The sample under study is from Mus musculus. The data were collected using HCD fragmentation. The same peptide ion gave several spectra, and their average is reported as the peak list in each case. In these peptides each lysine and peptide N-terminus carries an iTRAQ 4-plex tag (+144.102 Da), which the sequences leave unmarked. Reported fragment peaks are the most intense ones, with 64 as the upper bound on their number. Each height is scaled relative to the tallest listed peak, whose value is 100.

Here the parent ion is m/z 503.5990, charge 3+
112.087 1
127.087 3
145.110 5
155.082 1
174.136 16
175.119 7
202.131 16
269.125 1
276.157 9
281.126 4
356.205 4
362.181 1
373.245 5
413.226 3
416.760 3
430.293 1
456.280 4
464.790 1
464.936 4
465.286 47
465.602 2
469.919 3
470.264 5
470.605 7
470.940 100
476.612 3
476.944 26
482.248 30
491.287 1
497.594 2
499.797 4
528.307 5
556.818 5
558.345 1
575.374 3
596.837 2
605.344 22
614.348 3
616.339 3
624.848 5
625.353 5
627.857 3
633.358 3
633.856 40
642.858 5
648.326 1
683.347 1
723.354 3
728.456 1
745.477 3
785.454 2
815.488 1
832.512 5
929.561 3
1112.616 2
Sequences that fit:
- GPGGS(ph)PSGLQKR (0.99)
Molecular formula: C55[13C]6H106N19[15N]2O21P; Calculated mass: 1507.7752 Da; Explained intensity: 68%; Backbone bonds with an ion: 8 of 11; From protein: Protein phosphatase 1 regulatory subunit 14A (Ppp1r14a, Q91VC7); Species: Mus musculus; Stretches of unproven order: P2-G3, G8-L9, Q10-K11
Peak identities: 175.12 [y1], 575.37 [y3], 745.48 [y5], 373.25 [y5++], 832.51 [y6], 416.76 [y6++], 929.56 [y7], 465.29 [y7++], 202.13 [b1], 356.21 [b3], 413.23 [b4], 430.29 [y2-NH3], 558.35 [y3-NH3], 728.46 [y5-NH3], 815.49 [y6-NH3], 456.28 [y7-H2O++], 499.80 [y8-H3PO4++], 528.31 [y9-H3PO4++], 556.82 [y10-H3PO4++], 605.34 [y11-H3PO4++], 482.25 [b5-H3PO4], 723.35 [b8-H3PO4], 174.14 [a1], 470.94 [p-H3PO4+++], 497.59 [p-H2O+++], 127.09 [internal-PG-CO], 155.08 [internal-PG], 112.09 [imm(R-NH3)], 145.11 [intact tag]